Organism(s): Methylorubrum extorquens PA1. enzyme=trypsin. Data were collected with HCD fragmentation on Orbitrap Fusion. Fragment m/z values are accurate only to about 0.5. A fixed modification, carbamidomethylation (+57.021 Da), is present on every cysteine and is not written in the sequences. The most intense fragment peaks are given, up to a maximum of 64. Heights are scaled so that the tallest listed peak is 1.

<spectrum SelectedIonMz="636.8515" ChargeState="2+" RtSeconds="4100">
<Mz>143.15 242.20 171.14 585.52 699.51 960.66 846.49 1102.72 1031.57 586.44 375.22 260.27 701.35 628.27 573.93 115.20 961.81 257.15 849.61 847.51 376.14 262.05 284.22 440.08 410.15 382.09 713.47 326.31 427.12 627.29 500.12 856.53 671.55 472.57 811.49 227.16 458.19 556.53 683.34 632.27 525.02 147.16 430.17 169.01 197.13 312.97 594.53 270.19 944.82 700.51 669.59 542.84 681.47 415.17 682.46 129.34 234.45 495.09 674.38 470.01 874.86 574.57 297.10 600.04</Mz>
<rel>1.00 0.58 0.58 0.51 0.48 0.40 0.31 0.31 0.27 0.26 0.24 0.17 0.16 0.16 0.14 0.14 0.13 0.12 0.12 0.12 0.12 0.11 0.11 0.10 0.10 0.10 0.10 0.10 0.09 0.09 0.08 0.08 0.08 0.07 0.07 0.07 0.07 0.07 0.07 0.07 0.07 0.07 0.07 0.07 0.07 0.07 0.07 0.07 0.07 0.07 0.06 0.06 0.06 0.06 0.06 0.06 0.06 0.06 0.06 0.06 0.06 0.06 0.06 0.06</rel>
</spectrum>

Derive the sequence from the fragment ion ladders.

In neutral form, the 2+ precursor at m/z 636.8515 has a mass of 1271.688 Da.

Series: y; read from: C-terminus; start: water plus a proton (19.018):
y1 147.16: +128.14 = K/Q
y2 260.27: +113.11 = L/I
y3 375.22: +114.95 = D
y5 585.52: +210.30 = perhaps L/I + P (order unknown)
y6 699.51: +113.99 = N
y7 846.49: +146.98 = F
y8 960.66: +114.17 = N
y9 1031.57: +70.91 = A
y10 1102.72: +71.15 = A
Remainder from the last y ion to MH+: 169.98 = perhaps A + V, or G + L/I (order unknown)

Start at 1.007 (a proton) and follow the b series from the N-terminus:
b2 171.14: +170.13 = perhaps A + V, or G + L/I (order unknown)
b3 242.20: +71.06 = A
b5 427.12: +184.92 = perhaps A + N, or G + K/Q (order unknown)

The steps fix [gap 170.13]AANFN[gap 210.30]DL(K/Q), where a mass stands for residues that they leave open. Leu and Ile weigh the same, so both are written L.

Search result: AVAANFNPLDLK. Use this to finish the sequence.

Gap 170.13 -> AV (170.106)
Gap 210.30 -> PL (210.137)
Its calculated mass is 1271.687 Da, and the precursor gives 1271.688.

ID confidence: very strong, 99%
Fragment assignments: a2 143.15; y1 147.16; b2 171.14; b3 242.20; y2 260.27; y3 375.22; b5-NH3 410.15; b5 427.12; y5 585.52; y5 isotope 586.44; y6-H2O 681.47; y6 699.51; y6 isotope 700.51; y7 846.49; y7 isotope 847.51; y8 960.66; y8 isotope 961.81; y9 1031.57; y10 1102.72